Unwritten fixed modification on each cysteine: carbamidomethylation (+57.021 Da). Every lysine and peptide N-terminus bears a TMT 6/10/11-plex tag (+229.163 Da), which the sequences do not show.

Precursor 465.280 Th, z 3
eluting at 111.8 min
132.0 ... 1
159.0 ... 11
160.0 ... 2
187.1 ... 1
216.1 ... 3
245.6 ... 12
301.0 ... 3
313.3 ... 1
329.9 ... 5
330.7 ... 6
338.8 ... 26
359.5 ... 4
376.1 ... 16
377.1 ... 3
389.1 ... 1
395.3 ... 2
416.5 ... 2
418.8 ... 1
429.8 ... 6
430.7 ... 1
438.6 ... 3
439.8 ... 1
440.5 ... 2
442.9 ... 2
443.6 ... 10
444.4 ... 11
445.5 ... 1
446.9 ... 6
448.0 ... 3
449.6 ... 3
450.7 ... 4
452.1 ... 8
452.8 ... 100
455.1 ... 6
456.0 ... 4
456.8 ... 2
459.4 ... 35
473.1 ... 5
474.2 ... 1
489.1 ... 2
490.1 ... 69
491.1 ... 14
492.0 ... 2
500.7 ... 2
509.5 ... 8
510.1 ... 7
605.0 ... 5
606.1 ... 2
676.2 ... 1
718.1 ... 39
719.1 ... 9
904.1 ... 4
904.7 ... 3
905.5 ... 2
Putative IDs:
1) FLDLWNK - 99%
Modifications: only the fixed ones
Formula: C62[13C]8H106N12[15N]2O15
Cleavages seen: 3 of 6
Neutral mass: 1392.818 Da
Order not shown by the fragments: F1-D3, W5-N6
Fragment annotation:
- y5(2+) or b5(2+), 452.8
- y2 or b2, 490.1
- b4, 718.1
- parent-H2O(3+), 459.4
- y3(2+), 338.8
- y1, 376.1
- y2(2+) or b2(2+), 245.6
- W immonium, 159.0
- b5-H2O(2+) or y5-H2O(2+), 443.6
- b4 13C, 719.1
- b6(2+) or y6(2+), 509.5
- b3, 605.0
- b4(2+), 359.5
- y4(2+), 395.3
- b3 13C, 606.1

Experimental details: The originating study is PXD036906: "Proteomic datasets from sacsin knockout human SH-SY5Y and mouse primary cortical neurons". The specimen is from Mus musculus. Digest: trypsin. Method used for fragmentation: CID. Low-resolution MS/MS; allow 0.5 m/z on fragment masses.